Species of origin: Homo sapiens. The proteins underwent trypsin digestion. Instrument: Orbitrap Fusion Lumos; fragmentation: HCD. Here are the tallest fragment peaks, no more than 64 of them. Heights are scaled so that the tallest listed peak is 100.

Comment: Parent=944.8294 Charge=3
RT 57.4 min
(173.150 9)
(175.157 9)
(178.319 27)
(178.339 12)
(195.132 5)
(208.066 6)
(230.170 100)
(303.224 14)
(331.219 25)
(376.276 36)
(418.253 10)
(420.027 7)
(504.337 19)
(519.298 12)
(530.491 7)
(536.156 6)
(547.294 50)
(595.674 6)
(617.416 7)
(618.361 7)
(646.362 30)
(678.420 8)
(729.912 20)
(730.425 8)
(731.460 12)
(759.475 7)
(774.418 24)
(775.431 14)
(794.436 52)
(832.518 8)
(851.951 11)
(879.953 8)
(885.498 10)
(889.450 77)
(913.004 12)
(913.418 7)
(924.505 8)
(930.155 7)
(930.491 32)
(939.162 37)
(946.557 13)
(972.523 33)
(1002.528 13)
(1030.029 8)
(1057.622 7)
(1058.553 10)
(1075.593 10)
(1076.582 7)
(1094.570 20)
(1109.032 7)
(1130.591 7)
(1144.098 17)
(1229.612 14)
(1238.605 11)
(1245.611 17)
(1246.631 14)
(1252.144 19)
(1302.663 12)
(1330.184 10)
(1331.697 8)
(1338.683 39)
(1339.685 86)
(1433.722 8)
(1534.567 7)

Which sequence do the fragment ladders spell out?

The neutral mass of the precursor (m/z 944.8294, 3+) is 2831.466 Da.

The y ladder begins at 19.018 (water plus a proton) and is read from the C-terminus:
y1 376.276: +357.258 = K(+229.16)
y2 504.337: +128.061 = Q
y3 617.416: +113.079 = L/I
y4 731.460: +114.044 = N
y5 832.518: +101.058 = T
y6 946.557: +114.039 = N
y7 1075.593: +129.036 = E
The whole peptide (MH+) lies 1756.88 above the last y ion, matching unidentified residues

The b-ion series, read from the N-terminus, with a start of 1.007 (one proton):
b1 331.219: +330.212 = T with the terminal +229.16
b2 418.253: +87.034 = S
b3 547.294: +129.041 = E
b4 646.362: +99.068 = V
b5 774.418: +128.056 = Q
b6 889.450: +115.032 = D
b7 1002.528: +113.078 = L/I
b8 1130.591: +128.063 = Q
b9 1245.611: +115.020 = D

Given the precursor mass, the b ion at 1245.611 and the y ion at 1075.593 break bonds that are 512.28 apart: unidentified residues

These singly charged ions give only part of the sequence: [TMT6plex]-TSEVQDLQD(512.28 Da)ENTNLQK[TMT6plex]. I and L are not distinguished.

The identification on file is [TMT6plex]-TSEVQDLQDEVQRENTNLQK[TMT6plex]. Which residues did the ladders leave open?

Gap 512.28 -> EVQR (512.271)
The whole peptide comes to 2831.467 Da, against 2831.466 measured.

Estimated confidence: almost certain
Assigned peaks: cleaved tag = 230.170, b6 = 889.450, y11^2 = 794.436, b3 = 547.294, parent-NH3^3 = 939.162, y1 = 376.276, y14^2 = 972.523, b4 = 646.362, b1 = 331.219, b5 = 774.418, y10^2 = 729.912, y2 = 504.337, b9 = 1245.611, a1 = 303.224, b7 = 1002.528, y6 = 946.557, y4 = 731.460, a3 = 519.298, y12^2 = 851.951, b2 = 418.253, y7 = 1075.593, y7-NH3 = 1058.553, y5 = 832.518, y15^2 = 1030.029, b8 = 1130.591, y3 = 617.416